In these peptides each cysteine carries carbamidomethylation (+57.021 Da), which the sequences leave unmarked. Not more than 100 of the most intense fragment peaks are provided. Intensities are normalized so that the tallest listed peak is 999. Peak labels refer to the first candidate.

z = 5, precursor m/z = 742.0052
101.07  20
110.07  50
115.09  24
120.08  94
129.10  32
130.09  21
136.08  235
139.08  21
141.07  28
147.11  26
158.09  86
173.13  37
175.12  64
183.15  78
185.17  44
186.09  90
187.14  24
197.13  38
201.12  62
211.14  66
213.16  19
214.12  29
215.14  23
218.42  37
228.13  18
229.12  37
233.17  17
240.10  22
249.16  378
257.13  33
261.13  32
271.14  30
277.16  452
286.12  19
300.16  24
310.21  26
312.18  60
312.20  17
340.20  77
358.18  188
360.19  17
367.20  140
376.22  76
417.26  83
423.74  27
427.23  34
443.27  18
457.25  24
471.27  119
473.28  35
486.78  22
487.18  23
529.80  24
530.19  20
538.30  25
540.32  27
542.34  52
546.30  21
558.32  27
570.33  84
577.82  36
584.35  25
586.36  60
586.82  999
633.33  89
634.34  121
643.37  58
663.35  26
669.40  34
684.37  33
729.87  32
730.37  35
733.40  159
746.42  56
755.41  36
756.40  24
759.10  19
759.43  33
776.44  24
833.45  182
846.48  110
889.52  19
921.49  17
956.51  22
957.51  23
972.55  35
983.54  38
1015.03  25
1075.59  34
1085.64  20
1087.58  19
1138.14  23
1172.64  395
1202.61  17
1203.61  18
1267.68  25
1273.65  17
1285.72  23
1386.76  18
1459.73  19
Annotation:
ion	m/z
y8²⁺	586.82
b2	277.16
y8	1172.64
a2	249.16
imm Y	136.08
internal PLM[Oxidation]	358.18
y6	833.45
b6	733.40
internal PLM[Oxidation]L	471.27
b7	846.48
internal NA	186.09
y4	633.33
y1-NH3	158.09
internal PLM[Oxidation]LV	570.33
y2	417.26
internal PL-CO	183.15
internal PK[GG]	340.20
b3	376.22
internal PL	211.14
y1	175.12
internal SL	201.12
b5	586.36
y9²⁺	643.37
y5	746.42
imm H	110.07
internal LV-CO	185.17
internal VP	197.13
y15²⁺	983.54
internal SL-CO	173.13
y8-H2O²⁺	577.82
b4	473.28
b6-CH4SO	669.40
y7	1075.59
internal PK[GG]S	427.23
y18³⁺ M+1	759.43
internal PLM[Oxidation]LVN	684.37
internal NAA	257.13
internal LM[Oxidation]	261.13
internal VN	214.12
internal IPK[GG]S	540.32
internal PLVHES	663.35
internal VPL	310.21
b23²⁺	1267.68
y7²⁺	538.30
internal LT-CO	187.14
internal VPLM[Oxidation]	457.25
y18²⁺	1138.14
y9	1285.72
internal LT	215.14
y3	546.30
y18³⁺	759.10
internal LV	213.16
internal YVP	360.19
internal PK[GG]-CO	312.20
What it could be:
1. IYVPLM[Oxidation]LVNAADDPLVHESLLTIPK[GG]SLSEK[GG]R (strong)
PTMs: oxidation on M6, a diglycine remnant of ubiquitin on K25 and a diglycine remnant of ubiquitin on K30; Formula: C165H273N43O51S; Calculated monoisotopic mass: 3704.9811 Da; Precursor mass error: +2.3 ppm; Explained intensity: 78%; Protein: Monoacylglycerol lipase ABHD2 (ABHD2, P08910); Residues: 333-363; Species: Homo sapiens; Neutral mass: 3704.990 Da; Residues whose order the peaks leave open: I1-Y2, V8-D13, P14-V16, H17-T22

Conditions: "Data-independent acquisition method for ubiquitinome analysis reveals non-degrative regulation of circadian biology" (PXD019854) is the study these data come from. Sample species: Homo sapiens. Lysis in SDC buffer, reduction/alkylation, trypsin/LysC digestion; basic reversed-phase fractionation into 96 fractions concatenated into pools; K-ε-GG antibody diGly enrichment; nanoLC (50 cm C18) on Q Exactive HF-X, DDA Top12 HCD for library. Sample conditions: strain: U2OS; material: cells; treatment: MG132 (proteasome inhibitor); dose: 10 µM; time: 4 h; medium: DMEM with 10% fetal bovine serum; extract: diGly (K-ε-GG) antibody enrichment; fraction: pool P1. Digestion: trypsin. MS/MS fragmentation: HCD.